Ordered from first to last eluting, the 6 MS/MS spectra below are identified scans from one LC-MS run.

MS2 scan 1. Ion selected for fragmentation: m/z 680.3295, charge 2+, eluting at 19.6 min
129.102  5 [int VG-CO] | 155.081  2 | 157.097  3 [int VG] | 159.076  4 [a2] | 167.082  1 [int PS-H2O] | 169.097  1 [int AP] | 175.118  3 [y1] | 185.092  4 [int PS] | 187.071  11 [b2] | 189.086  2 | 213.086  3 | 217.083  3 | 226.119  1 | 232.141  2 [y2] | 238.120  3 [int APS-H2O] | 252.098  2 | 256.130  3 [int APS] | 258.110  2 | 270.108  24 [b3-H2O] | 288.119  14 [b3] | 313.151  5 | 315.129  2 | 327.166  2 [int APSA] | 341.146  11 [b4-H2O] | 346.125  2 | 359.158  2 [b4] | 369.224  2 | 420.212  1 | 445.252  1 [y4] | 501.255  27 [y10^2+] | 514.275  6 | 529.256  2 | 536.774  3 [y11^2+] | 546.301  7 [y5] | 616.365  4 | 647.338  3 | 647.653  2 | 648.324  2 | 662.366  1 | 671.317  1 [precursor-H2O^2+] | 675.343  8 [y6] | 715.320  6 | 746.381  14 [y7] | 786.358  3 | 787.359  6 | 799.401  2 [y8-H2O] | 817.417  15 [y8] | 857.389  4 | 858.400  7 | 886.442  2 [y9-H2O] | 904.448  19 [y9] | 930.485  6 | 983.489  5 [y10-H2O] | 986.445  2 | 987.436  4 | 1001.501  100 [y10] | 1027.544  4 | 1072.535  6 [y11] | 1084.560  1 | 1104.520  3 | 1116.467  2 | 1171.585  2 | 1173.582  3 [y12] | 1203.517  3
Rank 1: GETAPSAAETNVGR - 99%
Molecular formula: C54H90N18O23; Cleavages seen: 11 of 13; Neutral mass: 1358.644 Da

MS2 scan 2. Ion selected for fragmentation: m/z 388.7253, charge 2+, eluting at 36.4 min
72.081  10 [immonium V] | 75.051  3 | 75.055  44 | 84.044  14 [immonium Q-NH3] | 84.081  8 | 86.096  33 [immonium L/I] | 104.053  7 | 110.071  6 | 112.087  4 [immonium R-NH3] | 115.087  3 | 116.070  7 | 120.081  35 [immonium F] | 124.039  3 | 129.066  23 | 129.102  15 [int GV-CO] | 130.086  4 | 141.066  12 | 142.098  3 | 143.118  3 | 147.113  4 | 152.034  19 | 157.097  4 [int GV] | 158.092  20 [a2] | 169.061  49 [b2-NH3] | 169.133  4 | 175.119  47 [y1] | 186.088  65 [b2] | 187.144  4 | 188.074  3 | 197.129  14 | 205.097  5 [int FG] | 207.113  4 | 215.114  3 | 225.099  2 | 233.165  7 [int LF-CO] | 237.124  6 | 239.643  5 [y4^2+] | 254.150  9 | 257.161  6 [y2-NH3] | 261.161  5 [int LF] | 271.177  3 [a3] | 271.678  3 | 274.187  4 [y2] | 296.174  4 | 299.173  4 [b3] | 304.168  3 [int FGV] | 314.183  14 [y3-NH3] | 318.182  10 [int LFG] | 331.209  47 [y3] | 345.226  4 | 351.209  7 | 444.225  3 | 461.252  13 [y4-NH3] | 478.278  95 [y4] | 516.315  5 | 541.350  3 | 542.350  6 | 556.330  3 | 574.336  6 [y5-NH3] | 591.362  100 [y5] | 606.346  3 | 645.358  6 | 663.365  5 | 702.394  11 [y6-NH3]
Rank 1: GQLFGVR - 99%
Molecular formula: C35H57N11O9; Cleavages seen: 5 of 6; Neutral mass: 775.436 Da

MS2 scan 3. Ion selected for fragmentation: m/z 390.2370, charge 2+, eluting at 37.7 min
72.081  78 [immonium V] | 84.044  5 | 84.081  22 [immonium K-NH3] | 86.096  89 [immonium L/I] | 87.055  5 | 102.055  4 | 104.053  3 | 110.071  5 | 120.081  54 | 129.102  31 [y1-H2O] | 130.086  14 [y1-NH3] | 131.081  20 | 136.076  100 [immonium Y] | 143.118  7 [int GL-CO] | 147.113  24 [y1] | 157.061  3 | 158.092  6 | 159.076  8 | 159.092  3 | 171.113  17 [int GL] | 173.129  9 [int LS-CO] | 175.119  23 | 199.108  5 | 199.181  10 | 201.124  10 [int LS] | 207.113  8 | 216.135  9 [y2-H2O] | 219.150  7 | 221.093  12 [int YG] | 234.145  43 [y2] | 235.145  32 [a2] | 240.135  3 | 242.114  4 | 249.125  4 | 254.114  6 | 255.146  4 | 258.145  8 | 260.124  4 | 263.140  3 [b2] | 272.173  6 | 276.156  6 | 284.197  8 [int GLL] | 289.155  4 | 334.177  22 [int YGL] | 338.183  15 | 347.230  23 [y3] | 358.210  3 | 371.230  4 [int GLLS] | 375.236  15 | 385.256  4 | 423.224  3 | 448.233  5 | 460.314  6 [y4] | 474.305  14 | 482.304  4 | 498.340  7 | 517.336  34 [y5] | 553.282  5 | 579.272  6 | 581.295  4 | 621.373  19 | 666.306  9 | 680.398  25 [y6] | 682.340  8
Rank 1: VYGLLSK - 99%
Molecular formula: C37H62N8O10; Cleavages seen: 6 of 6; Neutral mass: 778.459 Da

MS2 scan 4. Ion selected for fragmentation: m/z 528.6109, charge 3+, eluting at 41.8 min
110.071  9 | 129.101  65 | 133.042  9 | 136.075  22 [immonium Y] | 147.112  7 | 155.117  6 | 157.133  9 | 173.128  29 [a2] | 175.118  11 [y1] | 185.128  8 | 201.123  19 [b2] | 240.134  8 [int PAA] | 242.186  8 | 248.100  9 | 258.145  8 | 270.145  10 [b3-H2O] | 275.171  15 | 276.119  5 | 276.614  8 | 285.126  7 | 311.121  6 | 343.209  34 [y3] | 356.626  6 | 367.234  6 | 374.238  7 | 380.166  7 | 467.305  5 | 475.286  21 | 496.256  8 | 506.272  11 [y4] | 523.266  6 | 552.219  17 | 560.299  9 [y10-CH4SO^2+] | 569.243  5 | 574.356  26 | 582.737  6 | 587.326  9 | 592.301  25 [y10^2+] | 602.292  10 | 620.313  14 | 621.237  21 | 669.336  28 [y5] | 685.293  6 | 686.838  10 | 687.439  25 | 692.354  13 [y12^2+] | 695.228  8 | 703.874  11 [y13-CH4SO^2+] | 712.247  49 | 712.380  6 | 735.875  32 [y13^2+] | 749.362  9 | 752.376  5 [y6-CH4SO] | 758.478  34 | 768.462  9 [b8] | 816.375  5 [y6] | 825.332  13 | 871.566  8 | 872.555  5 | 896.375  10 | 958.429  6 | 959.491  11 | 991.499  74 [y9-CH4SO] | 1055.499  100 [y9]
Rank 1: LSSLKPAAM(+15.99)YYPAR - 90%
Molecular formula: C72H114N18O20S; Cleavages seen: 9 of 13; Neutral mass: 1582.811 Da

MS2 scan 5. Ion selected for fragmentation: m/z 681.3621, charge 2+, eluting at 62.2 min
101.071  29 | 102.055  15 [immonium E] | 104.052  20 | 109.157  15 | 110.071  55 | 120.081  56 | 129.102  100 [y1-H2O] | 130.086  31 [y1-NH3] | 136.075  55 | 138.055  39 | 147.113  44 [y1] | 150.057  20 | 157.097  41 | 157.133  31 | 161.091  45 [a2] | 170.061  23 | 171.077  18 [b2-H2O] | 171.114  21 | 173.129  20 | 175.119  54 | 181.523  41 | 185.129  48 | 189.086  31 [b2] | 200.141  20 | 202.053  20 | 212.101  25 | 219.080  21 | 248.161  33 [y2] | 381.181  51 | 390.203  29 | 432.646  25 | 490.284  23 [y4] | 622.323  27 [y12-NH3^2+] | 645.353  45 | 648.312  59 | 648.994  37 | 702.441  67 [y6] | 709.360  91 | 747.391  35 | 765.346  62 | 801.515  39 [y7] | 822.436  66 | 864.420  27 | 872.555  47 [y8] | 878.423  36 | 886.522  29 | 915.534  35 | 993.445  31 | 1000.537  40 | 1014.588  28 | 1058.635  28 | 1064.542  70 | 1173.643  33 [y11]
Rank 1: TSDGEAVVLLETK - 99%
Molecular formula: C58H100N14O23; Cleavages seen: 7 of 12; Neutral mass: 1360.710 Da

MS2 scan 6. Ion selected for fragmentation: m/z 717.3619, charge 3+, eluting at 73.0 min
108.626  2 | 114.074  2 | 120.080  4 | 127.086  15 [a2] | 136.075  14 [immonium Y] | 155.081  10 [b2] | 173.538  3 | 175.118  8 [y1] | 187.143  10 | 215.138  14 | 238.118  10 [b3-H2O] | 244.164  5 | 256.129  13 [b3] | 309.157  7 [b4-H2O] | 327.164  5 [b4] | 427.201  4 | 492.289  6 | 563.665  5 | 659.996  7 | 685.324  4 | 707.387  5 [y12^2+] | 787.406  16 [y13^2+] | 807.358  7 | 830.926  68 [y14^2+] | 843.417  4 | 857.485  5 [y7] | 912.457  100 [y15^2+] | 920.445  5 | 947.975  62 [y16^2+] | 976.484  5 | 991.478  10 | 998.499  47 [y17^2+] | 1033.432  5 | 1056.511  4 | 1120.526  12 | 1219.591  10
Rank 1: GPTAYSC(+57.02)TALRDNVNEILR - 90%
Molecular formula: C90H148N28O31S; Cleavages seen: 8 of 18; Neutral mass: 2149.064 Da

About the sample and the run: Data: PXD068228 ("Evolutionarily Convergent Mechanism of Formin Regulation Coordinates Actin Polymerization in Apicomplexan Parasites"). organism=Toxoplasma gondii ME49. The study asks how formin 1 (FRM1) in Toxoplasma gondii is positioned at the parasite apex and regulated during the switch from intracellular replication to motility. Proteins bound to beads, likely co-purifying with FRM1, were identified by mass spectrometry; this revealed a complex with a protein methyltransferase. Bead-bound proteins boiled in reducing buffer, partly separated on 12% Bis-Tris gel, Coomassie-stained, excised, reduced, alkylated, trypsin-digested in gel; 2 h C18 nanoLC on Orbitrap Eclipse, data-dependent HCD MS2. Experimental condition: strain: ME49; extract: in-gel tryptic digest. Proteins were cut into peptides with trypsin. MS instrument: Orbitrap Eclipse.